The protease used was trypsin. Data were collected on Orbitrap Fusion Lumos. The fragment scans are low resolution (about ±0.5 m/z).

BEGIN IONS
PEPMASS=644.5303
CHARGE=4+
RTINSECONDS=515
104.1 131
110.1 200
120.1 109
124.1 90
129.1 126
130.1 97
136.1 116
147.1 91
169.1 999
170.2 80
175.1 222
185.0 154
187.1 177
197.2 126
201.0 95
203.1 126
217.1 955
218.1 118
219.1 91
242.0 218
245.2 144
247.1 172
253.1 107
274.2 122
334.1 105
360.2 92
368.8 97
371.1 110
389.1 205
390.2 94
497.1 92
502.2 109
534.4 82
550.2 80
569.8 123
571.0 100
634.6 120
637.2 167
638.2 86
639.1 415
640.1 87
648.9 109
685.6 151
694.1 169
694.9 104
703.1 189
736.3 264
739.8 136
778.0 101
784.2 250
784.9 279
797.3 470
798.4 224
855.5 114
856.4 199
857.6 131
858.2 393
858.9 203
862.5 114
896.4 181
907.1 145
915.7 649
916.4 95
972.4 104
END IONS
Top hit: IMDSGELDFYQHDKVC[Carbamidomethyl]SNTC[Carbamidomethyl]R, 99%
Elemental formula: C106H163N31O38S3
Calculated monoisotopic mass: 2574.0937 Da
Matched intensity: 41%
Bond coverage: 11 of 20
Neutral mass: 2574.092 Da
Ion assignments:
104.1	immonium M
110.1	immonium H
120.1	immonium F
136.1	immonium Y
175.1	y1
217.1	a2
245.2	b2
360.2	b3
550.2	y4
637.2	y5
638.2	y5+i
639.1	y10^2
703.1	y11^2
797.3	y6
798.4	y6+i
858.2	y13^2
896.4	y7
915.7	y14^2